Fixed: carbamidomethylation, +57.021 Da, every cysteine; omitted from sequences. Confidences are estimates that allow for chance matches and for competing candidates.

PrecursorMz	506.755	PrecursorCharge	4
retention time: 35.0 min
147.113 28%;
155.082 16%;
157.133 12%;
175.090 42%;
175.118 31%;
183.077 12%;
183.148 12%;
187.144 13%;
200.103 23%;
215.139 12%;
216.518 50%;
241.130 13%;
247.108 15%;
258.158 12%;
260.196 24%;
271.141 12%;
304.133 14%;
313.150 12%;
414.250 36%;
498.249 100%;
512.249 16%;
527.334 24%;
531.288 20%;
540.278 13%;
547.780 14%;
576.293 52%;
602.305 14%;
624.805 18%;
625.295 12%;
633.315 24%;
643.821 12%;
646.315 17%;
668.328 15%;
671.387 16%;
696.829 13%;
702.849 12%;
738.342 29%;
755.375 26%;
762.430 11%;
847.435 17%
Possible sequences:
* MAQALEELRAQHDEQVR [90%]
Monoisotopic mass: 2022.9905 Da
Bond coverage: 5 of 16
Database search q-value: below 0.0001
Protein: Lamin-B2 (LMNB2, F1MJI7)
Residues: 260-276
Explained peaks:
175.12 → y1
531.29 → y4
646.32 → y5
755.38 → y12(2+)
847.44 → y14(2+)
175.09 → a2

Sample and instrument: Biological source: Bos taurus. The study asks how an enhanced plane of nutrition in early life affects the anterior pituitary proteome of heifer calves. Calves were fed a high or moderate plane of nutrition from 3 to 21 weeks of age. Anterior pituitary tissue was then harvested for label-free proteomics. For digestion, trypsin was used. Acquisition details: instrument Q Exactive HF, fragmentation HCD.